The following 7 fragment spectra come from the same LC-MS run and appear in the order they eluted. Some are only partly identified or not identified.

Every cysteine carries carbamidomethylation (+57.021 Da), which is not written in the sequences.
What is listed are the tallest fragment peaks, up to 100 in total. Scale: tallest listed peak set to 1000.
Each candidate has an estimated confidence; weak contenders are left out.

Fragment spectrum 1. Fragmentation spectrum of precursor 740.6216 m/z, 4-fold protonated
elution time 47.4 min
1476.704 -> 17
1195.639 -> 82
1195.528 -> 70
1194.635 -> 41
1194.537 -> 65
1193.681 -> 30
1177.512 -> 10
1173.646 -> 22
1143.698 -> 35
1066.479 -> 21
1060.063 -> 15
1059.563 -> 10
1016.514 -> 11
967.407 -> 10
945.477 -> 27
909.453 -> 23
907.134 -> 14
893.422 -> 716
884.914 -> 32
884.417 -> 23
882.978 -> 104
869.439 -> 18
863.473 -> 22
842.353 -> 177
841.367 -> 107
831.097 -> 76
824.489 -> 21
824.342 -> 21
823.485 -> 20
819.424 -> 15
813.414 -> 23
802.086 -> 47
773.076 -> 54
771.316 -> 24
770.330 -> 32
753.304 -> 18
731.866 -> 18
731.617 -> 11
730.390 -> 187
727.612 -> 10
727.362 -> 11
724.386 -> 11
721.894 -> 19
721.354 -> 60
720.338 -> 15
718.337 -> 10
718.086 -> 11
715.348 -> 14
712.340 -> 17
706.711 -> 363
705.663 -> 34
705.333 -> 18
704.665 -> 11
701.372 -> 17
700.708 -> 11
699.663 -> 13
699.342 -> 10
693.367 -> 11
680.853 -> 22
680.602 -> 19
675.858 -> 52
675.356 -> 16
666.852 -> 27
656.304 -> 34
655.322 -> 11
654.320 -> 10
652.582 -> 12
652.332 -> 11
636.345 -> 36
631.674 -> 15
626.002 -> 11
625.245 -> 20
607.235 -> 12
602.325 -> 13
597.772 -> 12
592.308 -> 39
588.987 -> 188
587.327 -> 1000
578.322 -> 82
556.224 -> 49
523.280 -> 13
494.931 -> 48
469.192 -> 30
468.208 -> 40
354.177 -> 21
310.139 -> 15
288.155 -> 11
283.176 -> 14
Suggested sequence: (pyro)-QELDSSQAPQQPGKPPDPGRPPQHGLSK
Conf.: 99%
Calculated mass: 2958.4584 Da; Bond coverage: 14 of 27; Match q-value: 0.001; Residues the ladder does not order: Q1-E2, P9-Q10, P12-K14, P16-D17, P18-R20, P21-L26, S27-K28
Matched peaks: int PGK = 283.176, int PPD = 310.139, int PQQ = 354.177, b4 = 469.192, y14 3+ = 494.931, b5 = 556.224, y11-H2O 2+ = 578.322, y11 2+ = 587.327, y17 3+ = 588.987, int PGKPPD = 592.308, b6-H2O = 625.245, y18 3+ = 631.674, int PQQPGK = 636.345, y25 4+ = 652.332, y25 4+ iso1 = 652.582, y26 4+ = 680.602, y26 4+ iso1 = 680.853, y13 2+ = 693.367, y20 3+ = 706.711, y21 3+ = 730.390, b7-H2O = 753.304, b7 = 771.316, y22 3+ = 773.076, y23 3+ = 802.086, b8-H2O = 824.342, y24 3+ = 831.097, b8 = 842.353, y8 = 863.473, y25 3+ = 869.439, y17 2+ = 882.978, b17-H2O 2+ = 884.914, y26 3+ = 907.134, b26 3+ = 909.453, y20 2+ = 1059.563, y20 2+ iso1 = 1060.063, y11 = 1173.646, b11-H2O = 1177.512, b11 = 1195.528

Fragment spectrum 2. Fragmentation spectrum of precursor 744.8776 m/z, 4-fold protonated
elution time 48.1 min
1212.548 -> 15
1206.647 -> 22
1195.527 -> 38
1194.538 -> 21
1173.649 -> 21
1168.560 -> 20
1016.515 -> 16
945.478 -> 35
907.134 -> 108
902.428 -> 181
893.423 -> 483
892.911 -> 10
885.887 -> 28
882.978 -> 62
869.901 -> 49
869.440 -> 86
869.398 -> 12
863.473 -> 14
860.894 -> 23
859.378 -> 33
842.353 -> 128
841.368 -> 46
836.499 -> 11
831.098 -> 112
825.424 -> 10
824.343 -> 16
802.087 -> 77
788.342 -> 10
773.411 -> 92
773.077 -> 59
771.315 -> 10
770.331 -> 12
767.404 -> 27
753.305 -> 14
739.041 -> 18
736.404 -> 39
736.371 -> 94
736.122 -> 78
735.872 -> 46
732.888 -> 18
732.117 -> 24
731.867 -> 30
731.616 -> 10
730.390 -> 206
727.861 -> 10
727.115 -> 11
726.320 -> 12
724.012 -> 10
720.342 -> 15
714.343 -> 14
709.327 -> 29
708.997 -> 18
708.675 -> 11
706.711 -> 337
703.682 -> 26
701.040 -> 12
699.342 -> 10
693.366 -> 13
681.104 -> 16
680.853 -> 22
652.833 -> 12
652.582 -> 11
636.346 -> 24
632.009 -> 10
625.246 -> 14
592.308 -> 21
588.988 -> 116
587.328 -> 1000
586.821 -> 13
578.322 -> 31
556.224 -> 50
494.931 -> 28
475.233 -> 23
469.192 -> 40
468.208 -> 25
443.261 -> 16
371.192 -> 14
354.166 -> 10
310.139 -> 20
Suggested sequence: QELDSSQAPQQPGKPPDPGRPPQHGLSK
Conf.: 90%
Calculated mass: 2975.4849 Da; Bond coverage: 12 of 27; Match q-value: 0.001; Residues the ladder does not order: Q1-E2, P9-Q11, P12-K14, P16-D17, P18-R20, P21-K28
Matched peaks: int PPD = 310.139, b3-NH3 = 354.166, b3 = 371.192, b4-H2O = 468.208, b4-NH3 = 469.192, y14 3+ = 494.931, b5-NH3 = 556.224, y11-H2O 2+ = 578.322, y11 2+ = 587.328, y17 3+ = 588.988, int PGKPPD = 592.308, int PQQPGK = 636.346, y13 2+ = 693.366, y20 3+ = 706.711, y21 3+ = 730.390, y14-H2O 2+ = 732.888, b7-H2O = 770.331, b7-NH3 = 771.315, y22 3+ = 773.077, y22 3+ iso1 = 773.411, b7 = 788.342, y23 3+ = 802.087, y24 3+ = 831.098, b8-H2O = 841.368, b8-NH3 = 842.353, b8 = 859.378, y8 = 863.473, y25 3+ = 869.440, y17 2+ = 882.978, b17-H2O 2+ = 893.423, b17 2+ = 902.428, y26 3+ = 907.134, y11 = 1173.649, b11-H2O = 1194.538, b11-NH3 = 1195.527, b11 = 1212.548

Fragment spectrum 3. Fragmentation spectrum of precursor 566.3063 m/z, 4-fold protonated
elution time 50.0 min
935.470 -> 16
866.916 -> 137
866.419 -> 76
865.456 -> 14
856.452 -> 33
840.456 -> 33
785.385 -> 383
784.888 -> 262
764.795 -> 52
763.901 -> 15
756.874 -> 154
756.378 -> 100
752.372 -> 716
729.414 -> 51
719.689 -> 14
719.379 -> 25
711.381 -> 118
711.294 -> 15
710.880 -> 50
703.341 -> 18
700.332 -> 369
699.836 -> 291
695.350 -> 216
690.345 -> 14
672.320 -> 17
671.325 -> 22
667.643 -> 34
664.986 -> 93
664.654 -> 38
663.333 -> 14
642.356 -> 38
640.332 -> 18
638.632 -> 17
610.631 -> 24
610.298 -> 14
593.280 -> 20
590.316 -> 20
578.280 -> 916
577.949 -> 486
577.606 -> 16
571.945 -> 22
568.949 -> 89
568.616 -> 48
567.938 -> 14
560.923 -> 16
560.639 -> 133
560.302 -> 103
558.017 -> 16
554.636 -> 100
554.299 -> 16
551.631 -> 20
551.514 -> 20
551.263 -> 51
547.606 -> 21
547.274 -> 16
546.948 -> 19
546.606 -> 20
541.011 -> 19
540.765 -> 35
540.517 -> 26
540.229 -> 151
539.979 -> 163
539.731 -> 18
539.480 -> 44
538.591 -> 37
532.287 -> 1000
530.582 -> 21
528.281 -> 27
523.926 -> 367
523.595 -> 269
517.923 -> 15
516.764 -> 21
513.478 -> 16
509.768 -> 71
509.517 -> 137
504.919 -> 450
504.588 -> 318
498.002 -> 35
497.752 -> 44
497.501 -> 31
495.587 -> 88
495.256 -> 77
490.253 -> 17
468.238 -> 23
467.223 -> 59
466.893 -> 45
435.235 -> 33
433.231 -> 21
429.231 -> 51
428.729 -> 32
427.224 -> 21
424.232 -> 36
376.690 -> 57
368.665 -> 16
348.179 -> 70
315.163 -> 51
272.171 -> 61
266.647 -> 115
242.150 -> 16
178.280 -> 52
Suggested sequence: unassigned

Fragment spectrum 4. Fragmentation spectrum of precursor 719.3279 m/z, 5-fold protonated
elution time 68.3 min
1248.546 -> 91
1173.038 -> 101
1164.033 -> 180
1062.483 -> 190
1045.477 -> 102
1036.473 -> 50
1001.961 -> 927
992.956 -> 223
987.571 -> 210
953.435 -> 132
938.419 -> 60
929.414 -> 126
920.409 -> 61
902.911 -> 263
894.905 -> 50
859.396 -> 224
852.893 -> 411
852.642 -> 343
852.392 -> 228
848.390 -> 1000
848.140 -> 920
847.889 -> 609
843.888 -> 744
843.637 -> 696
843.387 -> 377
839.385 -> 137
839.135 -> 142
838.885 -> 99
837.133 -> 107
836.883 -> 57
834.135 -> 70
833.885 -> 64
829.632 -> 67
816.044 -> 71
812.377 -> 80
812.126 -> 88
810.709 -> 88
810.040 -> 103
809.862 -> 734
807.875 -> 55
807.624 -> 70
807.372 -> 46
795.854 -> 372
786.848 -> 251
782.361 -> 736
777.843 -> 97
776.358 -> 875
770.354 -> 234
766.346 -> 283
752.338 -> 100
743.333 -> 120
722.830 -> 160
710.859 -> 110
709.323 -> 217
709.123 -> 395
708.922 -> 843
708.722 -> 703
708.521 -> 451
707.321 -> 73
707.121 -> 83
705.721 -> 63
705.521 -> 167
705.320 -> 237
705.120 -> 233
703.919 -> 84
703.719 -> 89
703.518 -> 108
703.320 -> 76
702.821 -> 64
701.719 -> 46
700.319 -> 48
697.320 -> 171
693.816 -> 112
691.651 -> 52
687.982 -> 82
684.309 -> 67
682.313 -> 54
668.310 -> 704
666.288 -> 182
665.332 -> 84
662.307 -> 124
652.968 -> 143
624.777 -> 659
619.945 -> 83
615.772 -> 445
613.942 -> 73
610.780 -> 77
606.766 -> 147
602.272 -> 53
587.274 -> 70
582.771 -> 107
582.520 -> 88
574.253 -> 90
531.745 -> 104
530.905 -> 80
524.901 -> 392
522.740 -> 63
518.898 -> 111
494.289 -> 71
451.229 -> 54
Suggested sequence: GEGSSSLHASSFTPGTSPTSVSSLDEDSDSSPSHKK
Conf.: 90%
Calculated mass: 3591.6085 Da; Bond coverage: 11 of 35; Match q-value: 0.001; Residues the ladder does not order: G1-F12, P14-T16, D25-K36
Matched peaks: b12 2+ = 574.253, y17 3+ = 602.272, b13-H2O 2+ = 615.772, b13 2+ = 624.777, y12 2+ = 666.288, y19 3+ = 668.310, y20 3+ = 697.320, y13 2+ = 722.830, b16-H2O 2+ = 743.333, b16 2+ = 752.338, y14 2+ = 766.346, y23 3+ = 782.361, b17-H2O 2+ = 786.848, b17 2+ = 795.854, y15 2+ = 809.862, y24 3+ = 816.044, y16 2+ = 859.396, b19 2+ = 894.905, y17 2+ = 902.911, b20-H2O 2+ = 929.414, b20 2+ = 938.419, y18 2+ = 953.435, y19-H2O 2+ = 992.956, y19 2+ = 1001.961, y20-H2O 2+ = 1036.473, y20 2+ = 1045.477, y23-H2O 2+ = 1164.033, y23 2+ = 1173.038, b13 = 1248.546

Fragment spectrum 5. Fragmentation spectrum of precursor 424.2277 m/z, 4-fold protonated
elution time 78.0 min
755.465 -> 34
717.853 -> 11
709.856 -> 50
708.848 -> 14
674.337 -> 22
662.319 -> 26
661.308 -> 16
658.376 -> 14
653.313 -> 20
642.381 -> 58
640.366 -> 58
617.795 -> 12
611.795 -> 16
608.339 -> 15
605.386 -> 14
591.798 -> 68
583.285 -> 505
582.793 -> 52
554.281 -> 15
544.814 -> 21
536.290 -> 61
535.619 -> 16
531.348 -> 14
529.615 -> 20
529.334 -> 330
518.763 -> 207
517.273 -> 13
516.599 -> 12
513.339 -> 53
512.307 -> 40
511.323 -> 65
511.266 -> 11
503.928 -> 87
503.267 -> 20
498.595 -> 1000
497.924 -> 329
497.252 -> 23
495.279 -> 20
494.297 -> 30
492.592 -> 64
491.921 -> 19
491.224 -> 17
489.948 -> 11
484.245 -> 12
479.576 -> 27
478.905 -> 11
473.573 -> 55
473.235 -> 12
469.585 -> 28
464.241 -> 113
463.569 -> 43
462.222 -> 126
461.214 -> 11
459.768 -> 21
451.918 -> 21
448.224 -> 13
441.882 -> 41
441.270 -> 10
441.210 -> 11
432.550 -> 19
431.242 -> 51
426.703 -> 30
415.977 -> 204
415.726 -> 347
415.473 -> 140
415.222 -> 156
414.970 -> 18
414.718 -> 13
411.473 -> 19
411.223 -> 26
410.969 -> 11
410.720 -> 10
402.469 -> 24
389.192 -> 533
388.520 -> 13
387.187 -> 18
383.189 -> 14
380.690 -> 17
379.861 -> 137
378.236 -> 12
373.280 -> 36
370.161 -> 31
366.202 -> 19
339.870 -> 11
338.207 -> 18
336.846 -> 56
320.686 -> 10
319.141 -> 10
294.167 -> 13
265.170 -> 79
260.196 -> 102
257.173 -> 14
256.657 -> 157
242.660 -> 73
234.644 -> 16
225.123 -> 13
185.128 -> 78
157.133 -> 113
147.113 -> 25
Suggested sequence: no confident match

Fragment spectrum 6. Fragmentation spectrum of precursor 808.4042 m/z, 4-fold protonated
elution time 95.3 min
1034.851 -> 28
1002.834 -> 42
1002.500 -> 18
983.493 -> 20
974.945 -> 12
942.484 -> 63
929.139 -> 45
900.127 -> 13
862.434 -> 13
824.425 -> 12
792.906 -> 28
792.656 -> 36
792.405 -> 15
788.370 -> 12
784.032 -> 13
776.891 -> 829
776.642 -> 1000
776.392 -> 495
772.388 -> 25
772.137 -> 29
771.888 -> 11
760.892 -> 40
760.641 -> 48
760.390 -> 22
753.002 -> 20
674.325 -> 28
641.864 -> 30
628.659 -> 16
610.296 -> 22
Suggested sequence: GAPGYSLDQAHHLPIEM(ox)DPLIANNSGVNKR
Conf.: 90%
Calculated mass: 3229.5938 Da; Bond coverage: 8 of 29; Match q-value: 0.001; Residues the ladder does not order: G1-A2, D8-L13, P14-D18, P19-R30
Matched peaks: y17 3+ = 628.659, y12 2+ = 641.864, b13 2+ = 674.325, y28 4+ = 776.392, y28 4+ iso1 = 776.642, y28 4+ iso2 = 776.891, prec-CH4SO 4+ = 792.405, prec-CH4SO 4+ iso1 = 792.656, prec-CH4SO 4+ iso2 = 792.906, y23 3+ = 862.434, y24 3+ = 900.127, y25 3+ = 929.139, y17 2+ = 942.484, b18 2+ = 974.945, y26 3+ = 983.493, y27 3+ = 1002.500, y27 3+ iso1 = 1002.834, y28 3+ = 1034.851

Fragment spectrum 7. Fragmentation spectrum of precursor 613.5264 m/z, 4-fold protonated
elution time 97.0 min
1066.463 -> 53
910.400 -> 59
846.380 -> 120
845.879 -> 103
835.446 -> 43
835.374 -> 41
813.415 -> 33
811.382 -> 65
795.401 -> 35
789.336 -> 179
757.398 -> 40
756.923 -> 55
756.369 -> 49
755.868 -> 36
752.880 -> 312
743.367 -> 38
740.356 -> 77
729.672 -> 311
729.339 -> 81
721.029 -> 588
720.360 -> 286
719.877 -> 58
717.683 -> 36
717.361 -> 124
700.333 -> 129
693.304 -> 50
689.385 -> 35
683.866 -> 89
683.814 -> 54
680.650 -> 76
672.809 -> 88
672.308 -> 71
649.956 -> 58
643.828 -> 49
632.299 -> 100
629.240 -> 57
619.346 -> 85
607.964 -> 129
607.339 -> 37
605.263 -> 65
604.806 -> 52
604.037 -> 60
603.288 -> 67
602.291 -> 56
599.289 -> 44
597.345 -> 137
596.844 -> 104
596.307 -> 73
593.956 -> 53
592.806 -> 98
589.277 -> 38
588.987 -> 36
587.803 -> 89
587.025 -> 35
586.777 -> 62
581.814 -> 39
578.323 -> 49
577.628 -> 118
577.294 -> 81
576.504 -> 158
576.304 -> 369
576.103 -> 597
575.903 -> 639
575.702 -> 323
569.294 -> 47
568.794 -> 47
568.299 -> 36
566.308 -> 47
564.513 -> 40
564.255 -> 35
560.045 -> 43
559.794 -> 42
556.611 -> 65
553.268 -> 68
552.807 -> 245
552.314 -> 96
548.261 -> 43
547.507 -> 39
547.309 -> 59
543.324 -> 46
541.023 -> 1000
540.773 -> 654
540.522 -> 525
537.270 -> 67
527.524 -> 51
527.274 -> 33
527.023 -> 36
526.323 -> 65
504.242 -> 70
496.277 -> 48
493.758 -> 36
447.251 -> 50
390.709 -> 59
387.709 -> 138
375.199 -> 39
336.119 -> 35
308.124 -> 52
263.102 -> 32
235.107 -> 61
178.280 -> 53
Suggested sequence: unknown

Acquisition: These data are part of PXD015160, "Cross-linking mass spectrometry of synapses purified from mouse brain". Sample: Mus musculus. The sample: material: hippocampal synaptosomes; treatment: DSSO cross-linking. The digesting enzyme was trypsin. The spectra come from LTQ Orbitrap, and fragmentation was by CID.